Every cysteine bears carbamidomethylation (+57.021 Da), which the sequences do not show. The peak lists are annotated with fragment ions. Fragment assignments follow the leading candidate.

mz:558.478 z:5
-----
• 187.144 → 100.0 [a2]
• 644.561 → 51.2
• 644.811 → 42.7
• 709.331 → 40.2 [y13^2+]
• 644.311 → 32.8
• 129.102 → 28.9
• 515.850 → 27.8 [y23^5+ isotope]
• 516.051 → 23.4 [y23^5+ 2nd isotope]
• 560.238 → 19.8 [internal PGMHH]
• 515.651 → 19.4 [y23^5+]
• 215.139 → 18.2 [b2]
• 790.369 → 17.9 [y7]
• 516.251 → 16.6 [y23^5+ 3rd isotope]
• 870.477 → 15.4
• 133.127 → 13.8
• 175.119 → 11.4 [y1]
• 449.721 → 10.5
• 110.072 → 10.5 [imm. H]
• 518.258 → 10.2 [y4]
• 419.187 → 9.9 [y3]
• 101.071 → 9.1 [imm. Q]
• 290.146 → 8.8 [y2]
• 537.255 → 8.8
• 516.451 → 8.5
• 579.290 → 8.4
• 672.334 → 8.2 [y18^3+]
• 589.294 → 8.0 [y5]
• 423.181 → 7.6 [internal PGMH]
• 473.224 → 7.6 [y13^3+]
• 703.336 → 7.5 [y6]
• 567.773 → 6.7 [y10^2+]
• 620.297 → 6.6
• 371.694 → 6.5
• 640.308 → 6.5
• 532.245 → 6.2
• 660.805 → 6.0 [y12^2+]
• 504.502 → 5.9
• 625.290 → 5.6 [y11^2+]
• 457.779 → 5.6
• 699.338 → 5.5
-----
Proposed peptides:
1. TLPGMHHPIQMKPADSEKSNAVEDR (confidence 99%)
Modified residues: none; Order not fixed by the main ion series: T1-L2, P3-H7, P8-K12, S16-K18

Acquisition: Species: Homo sapiens. Experimental condition: extract: whole proteome; method: triplex SILAC (light/medium/heavy), basic reversed-phase fractionation, Q Exactive; silac mix: light DMSO, medium lenalidomide 1 uM, heavy lenalidomide 10 uM; fraction: 06. Digested with trypsin. Peptide fragmentation: HCD.